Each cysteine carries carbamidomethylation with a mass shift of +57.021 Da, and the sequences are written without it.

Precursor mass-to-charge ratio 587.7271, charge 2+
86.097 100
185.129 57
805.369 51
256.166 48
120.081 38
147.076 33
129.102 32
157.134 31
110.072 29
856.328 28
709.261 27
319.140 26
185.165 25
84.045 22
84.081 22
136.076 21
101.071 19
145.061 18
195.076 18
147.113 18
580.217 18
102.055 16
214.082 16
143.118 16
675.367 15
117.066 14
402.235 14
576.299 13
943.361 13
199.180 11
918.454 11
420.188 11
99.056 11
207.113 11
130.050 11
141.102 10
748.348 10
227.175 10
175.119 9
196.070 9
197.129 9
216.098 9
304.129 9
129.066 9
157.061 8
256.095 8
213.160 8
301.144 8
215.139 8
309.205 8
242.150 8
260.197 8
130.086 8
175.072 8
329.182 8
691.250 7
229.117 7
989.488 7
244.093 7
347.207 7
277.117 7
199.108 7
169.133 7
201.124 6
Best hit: GSSSFECTHY
Reliability: 99%
Modifications: only the fixed ones | Chemical formula: C49H67N13O19S | Backbone bonds with an ion: 6 of 9 | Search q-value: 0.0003 | Measured neutral mass: 1173.440 Da | Order not shown by the fragments: G1-S2, S4-F5, H9-Y10
Explained peaks: imm E-H2O at 84.045, imm E at 102.055, imm H at 110.072, a2 at 117.066, imm F at 120.081, imm Y at 136.076, b2 at 145.061, b3-H2O at 214.082, y2 at 319.140, y3 at 420.188, y4 at 580.217, y5-H2O at 691.250, y5 at 709.261, y7 at 943.361

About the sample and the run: The sample material stems from Mus musculus. Recorded for this sample: strain: NOD; material: pancreatic islets. Proteins were subjected to digestion with trypsin. Acquired on timsTOF. Where isotope peaks gave a fragment's charge, it was converted to its singly charged m/z.